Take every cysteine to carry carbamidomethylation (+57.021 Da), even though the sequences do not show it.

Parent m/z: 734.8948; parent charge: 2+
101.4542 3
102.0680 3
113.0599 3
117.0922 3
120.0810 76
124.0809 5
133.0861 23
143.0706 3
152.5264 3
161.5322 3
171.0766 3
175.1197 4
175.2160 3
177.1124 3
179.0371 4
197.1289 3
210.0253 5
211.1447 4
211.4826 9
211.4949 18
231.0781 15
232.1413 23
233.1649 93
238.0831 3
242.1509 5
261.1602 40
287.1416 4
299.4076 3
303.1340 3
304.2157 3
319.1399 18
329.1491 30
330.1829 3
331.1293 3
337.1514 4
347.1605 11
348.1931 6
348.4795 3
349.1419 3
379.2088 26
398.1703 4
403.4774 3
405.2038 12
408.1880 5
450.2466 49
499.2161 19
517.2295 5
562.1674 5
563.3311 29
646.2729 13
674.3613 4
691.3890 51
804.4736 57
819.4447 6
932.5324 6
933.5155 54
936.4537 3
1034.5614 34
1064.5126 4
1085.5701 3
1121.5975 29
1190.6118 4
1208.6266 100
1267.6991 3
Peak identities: 175.12 (y1 +R), 232.14 (y2 +G), 379.21 (y3 +F), 450.25 (y4 +A), 563.33 (y5 +I), 691.39 (y6 +Q), 804.47 (y7 +L), 933.52 (y8 +E), 1034.56 (y9 +T), 1121.60 (y10 +S), 1208.63 (y11 +S), 261.16 (b2 +FL), 348.19 (b3 +S), 674.36 (y6-NH3), 1190.61 (y11-H2O), 330.18 (b3-H2O), 233.16 (a2), 242.15 (int. LQ), 120.08 (Imm-F)
What it could be:
1) FLSSTELQIAFGR (confidence 99%)
Calculated mass: 1467.7722 Da; Matched intensity: 70%; Backbone bonds with an ion: 11 of 12; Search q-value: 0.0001; Protein match: C-phycocyanin alpha subunit (cpcA, Q54715); Protein positions: 18-30; Organism: Synechocystis sp.; Stretches of unproven order: F1-L2

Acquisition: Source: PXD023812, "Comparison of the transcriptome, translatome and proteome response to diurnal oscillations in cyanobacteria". Organism(s): Synechocystis sp. PCC 6803 substr. GT-I. The sample: strain: PCC 6803 substrain GT-I; material: cells; medium: BG-11; setting: turbidostat photobioreactor, artificial day-night light regime, 7% CO2. Proteolysis was carried out with trypsin. Mass spectrometer Q Exactive HF, fragmentation HCD.